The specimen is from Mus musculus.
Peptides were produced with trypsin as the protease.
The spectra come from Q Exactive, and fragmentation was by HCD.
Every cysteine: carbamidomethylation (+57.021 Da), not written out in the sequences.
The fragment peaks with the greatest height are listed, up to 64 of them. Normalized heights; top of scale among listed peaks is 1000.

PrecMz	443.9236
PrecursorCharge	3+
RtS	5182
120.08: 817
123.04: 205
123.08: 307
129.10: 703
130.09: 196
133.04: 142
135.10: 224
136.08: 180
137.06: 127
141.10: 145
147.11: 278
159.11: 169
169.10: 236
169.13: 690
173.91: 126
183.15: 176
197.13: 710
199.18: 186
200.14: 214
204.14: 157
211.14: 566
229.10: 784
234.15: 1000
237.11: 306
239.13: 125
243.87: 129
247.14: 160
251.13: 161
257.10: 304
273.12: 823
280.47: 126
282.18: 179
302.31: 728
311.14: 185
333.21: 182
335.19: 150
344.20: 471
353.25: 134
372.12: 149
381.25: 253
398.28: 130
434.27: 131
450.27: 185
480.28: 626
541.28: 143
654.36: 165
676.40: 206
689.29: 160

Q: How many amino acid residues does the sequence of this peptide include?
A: 12 residues.

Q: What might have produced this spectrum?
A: {"APLVCLPVFVSK": "99%"}

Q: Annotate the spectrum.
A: imm(F) at 120.08, y1-H2O at 129.10, y1-NH3 at 130.09, imm(C(cam)) at 133.04, a2 at 141.10, y1 at 147.11, b2 at 169.10, y2 at 234.15, b3 at 282.18, y3 at 333.21, PVF internal at 344.20, a4 at 353.25, b4 at 381.25, y4 at 480.28, b5 at 541.28, b6 at 654.36, y6 at 676.40

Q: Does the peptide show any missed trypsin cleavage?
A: No, none.

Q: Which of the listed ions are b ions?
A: b2, b3, b4, b5 and b6.

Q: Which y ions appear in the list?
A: y1, y2, y3, y4 and y6.